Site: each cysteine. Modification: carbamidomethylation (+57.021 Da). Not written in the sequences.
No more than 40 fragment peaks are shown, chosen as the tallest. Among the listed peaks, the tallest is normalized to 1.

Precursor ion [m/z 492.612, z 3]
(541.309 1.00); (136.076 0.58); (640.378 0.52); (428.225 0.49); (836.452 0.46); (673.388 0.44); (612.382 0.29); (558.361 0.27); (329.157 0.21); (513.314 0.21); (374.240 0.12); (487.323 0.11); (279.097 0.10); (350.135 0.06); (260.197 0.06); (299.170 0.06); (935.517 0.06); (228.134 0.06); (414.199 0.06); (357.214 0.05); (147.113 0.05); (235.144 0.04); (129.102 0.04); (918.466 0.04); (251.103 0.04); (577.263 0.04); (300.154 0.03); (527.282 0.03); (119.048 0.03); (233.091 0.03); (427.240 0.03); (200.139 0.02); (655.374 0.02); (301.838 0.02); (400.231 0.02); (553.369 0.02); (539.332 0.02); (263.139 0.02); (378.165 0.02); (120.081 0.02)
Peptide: RGDVLVYDALNLK
Probability: 0.99
Formula: C66H110N18O20 | Cleavages seen: 10 of 12 | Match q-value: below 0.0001 | Precursor neutral mass: 1474.814 Da | Order taken from the database: R1-D3
Labelled peaks:
(541.309 1.00) <b5>; (136.076 0.58) <imm. Y>; (640.378 0.52) <b6>; (428.225 0.49) <b4>; (836.452 0.46) <y7>; (673.388 0.44) <y6>; (612.382 0.29) <a6>; (558.361 0.27) <y5>; (329.157 0.21) <b3>; (513.314 0.21) <a5>; (374.240 0.12) <y3>; (487.323 0.11) <y4>; (279.097 0.10) <internal YD>; (350.135 0.06) <internal YDA>; (260.197 0.06) <y2>; (299.170 0.06) <internal ALN>; (935.517 0.06) <y8>; (228.134 0.06) <internal LN>; (414.199 0.06) <internal DALN>; (357.214 0.05) <y3-17>; (147.113 0.05) <y1>; (235.144 0.04) <internal VY-28>; (129.102 0.04) <y1-18>; (918.466 0.04) <b8>; (251.103 0.04) <internal YD-28>; (577.263 0.04) <n/a>; (300.154 0.03) <internal DAL>; (527.282 0.03) <n/a>; (119.048 0.03) <n/a>; (233.091 0.03) <n/a>; (427.240 0.03) <n/a>; (200.139 0.02) <internal LN-28>; (655.374 0.02) <y6-18>; (301.838 0.02) <n/a>; (400.231 0.02) <a4>; (553.369 0.02) <n/a>; (539.332 0.02) <n/a>; (263.139 0.02) <internal VY>; (378.165 0.02) <internal VYD>; (120.081 0.02) <n/a>

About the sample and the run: The sample was obtained from Sordaria macrospora. The peptides come from proteins digested with trypsin.